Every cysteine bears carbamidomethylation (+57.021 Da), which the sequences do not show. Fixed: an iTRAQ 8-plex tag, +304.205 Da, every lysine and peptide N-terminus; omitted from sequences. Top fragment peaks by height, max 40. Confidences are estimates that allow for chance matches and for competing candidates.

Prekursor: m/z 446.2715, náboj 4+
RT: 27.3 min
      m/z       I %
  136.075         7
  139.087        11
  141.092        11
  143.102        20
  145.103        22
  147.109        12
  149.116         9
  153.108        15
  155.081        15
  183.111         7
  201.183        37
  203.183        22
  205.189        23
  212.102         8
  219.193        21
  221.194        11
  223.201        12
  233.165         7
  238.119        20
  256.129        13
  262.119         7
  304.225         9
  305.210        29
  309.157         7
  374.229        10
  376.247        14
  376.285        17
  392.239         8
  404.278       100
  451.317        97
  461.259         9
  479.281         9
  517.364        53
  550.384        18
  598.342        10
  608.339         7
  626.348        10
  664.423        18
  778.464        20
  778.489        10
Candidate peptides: {"VLFNPGTAQVK": "99%"}
Modified residues: only the fixed ones
Error: -5.1 ppm
Intensity explained: 54%
Bond coverage: 6 of 10
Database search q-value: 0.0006
From protein: Xanthine dehydrogenase/oxidase (XDH, Q9MYW6)
Position in protein: 438-448
Taxon: Felis catus
Neutral mass: 1781.057 Da
Order not fixed by the main ion series: P5-Q9
Identified fragments: b1+ = 404.278; y1+ = 451.317; b2+ = 517.364; cleaved tag = 305.210; PGT-H2O internal = 238.119; b4+ = 778.464; b3+ = 664.423; y2+ = 550.384; a1+ = 376.285; PG internal = 155.081; PGT internal = 256.129; NP internal = 212.102; FN internal = 262.119

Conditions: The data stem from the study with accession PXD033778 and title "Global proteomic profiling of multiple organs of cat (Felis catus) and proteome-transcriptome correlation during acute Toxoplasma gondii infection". Sample organism: Felis catus. Enzyme: trypsin. Instrument of acquisition: TripleTOF 5600.